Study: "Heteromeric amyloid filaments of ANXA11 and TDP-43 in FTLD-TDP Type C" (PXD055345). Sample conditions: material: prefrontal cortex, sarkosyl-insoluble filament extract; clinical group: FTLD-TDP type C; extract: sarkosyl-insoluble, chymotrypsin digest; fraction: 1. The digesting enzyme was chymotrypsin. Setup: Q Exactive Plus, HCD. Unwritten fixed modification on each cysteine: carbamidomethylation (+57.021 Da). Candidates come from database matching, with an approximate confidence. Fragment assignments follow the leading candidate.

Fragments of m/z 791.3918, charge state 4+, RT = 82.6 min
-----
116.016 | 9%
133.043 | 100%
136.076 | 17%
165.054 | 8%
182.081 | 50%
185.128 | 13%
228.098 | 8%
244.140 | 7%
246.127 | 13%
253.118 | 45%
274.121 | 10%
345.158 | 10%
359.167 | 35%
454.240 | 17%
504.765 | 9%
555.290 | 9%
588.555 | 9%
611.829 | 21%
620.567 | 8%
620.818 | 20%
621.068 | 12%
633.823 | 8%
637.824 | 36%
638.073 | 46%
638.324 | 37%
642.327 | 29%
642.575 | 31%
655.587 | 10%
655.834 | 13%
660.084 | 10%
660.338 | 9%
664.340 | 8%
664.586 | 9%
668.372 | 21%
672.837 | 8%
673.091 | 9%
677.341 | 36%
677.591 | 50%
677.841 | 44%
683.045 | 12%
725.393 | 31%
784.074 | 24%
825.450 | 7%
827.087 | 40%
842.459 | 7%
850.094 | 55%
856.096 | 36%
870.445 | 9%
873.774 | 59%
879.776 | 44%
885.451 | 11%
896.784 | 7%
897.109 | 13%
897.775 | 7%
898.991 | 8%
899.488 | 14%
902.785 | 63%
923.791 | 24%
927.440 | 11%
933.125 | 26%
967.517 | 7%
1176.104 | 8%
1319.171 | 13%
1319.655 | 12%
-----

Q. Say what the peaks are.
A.
| m/z | ion |
|---|---|
| 182.081 | y1 +Y |
| 253.118 | y2 +A |
| 244.140 | b2 +SR |
| 359.167 | b3 +N(deam) |
| 454.240 | b8^2+ |
| 504.765 | b9^2+ +T |
| 555.290 | b10^2+ +T |
| 611.829 | b11^2+ +I |
| 668.372 | b12^2+ +L |
| 725.393 | b13^2+ +N |
| 898.991 | b16^2+ +PHI |
| 967.517 | b17^2+ +H |
| 683.045 | b18^3+ +L |
| 784.074 | b21^3+ +MGD |
| 827.087 | b22^3+ +E |
| 856.096 | b23^3+ +S |
| 1319.171 | b24^2+ +A |
| 879.776 | b24^3+ |
| 933.125 | b25^3+ +C |
| 345.158 | internal ACI |
| 133.043 | immonium C(cam) |
| 136.076 | immonium Y |
| 899.488 | b16^2+ isotope |

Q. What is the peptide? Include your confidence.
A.
1. SRN(deam)SKPVHTTILNPHIHLMGDESACIAY - 95%

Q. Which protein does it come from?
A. Calcium/calmodulin-dependent protein kinase type II subunit alpha (CAMK2A, Q9UQM7), residues 404 to 431.

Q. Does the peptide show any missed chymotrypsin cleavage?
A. 2 missed, following L12 and L18.

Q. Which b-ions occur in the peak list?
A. b2, b3, b8, b9, b10, b11, b12, b13, b16, b17, b18, b21, b22, b23, b24 and b25.